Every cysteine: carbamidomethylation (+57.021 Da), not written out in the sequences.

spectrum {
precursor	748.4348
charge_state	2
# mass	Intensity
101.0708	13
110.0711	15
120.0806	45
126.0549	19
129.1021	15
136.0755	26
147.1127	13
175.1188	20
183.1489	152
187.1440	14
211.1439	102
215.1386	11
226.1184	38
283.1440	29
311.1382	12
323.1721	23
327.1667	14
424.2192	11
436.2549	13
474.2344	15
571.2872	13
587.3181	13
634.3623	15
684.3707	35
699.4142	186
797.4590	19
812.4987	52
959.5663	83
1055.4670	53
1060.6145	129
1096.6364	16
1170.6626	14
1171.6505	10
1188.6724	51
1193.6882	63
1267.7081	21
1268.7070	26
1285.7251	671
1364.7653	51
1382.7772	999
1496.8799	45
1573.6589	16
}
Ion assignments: y1 = 175.1188, y6 = 699.4142, y7 = 812.4987, y8 = 959.5663, y9 = 1060.6145, y10 = 1188.6724, y11 = 1285.7251, y12 = 1382.7772, b2 = 211.1439, b4 = 436.2549, b6 = 684.3707, b7 = 797.4590, y10-H2O = 1170.6626, y10-NH3 = 1171.6505, y11-H2O = 1267.7081, y11-NH3 = 1268.7070, y11-H2O++ = 634.3623, y12-H2O = 1364.7653, a2 = 183.1489, internal PQ = 226.1184, internal PPQ = 323.1721, internal PQT = 327.1667, internal PPQT = 424.2192, internal PQTF = 474.2344, internal PPQTF = 571.2872, internal PQTFI = 587.3181, imm Q = 101.0708, imm F = 120.0806
Putative peptide: LPPQTFIPLQSVR 99%
Molecular formula: C70H114N18O18; Calculated monoisotopic mass: 1494.8558 Da; Matched intensity: 89%; Observed mass: 1494.855 Da

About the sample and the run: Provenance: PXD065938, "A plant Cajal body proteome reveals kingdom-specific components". organism=Nicotiana benthamiana. Experimental condition: material: leaf nuclear fractions and isolated Cajal bodies; extract: fluorescence-activated sorted nuclei and particles, crosslink reversed; method: label-free, Orbitrap Exploris 480, top20 HCD; pooled peak list. Digestion enzyme: trypsin. Processing: isotope clusters collapsed and converted to charge 1; other peaks left as measured.